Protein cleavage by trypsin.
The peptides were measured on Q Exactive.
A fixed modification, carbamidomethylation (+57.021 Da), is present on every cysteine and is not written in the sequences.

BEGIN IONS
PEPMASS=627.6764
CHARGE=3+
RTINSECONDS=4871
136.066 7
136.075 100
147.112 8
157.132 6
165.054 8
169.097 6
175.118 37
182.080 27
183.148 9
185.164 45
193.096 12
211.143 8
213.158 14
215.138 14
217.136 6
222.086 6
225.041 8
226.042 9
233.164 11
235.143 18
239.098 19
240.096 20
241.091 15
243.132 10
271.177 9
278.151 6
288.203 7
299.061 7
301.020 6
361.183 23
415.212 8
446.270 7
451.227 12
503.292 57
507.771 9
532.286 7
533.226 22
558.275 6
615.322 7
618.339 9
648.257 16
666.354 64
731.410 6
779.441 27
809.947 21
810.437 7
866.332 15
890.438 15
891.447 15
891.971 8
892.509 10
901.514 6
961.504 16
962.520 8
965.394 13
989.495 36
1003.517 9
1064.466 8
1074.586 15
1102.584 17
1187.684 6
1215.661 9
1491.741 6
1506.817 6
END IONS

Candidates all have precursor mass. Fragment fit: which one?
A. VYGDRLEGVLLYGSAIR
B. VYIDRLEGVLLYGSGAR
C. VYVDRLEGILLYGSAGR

Candidate A. Tally of matched b and y ions: 12 for A, 2 for B and 2 for C.

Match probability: 0.99
Fragment annotation: [(175.12, "y1"), (288.20, "y2"), (446.27, "y4"), (503.29, "y5"), (666.35, "y6"), (779.44, "y7"), (892.51, "y8"), (809.95, "y15++"), (890.44, "b8"), (989.50, "b9"), (1102.58, "b10"), (1215.66, "b11"), (271.18, "y2-NH3"), (235.14, "a2"), (961.50, "a9"), (1074.59, "a10"), (185.16, "internal VL-CO"), (213.16, "internal VL"), (215.14, "internal LE-CO"), (243.13, "internal LE"), (136.08, "immonium Y"), (891.45, "b8 isotope")]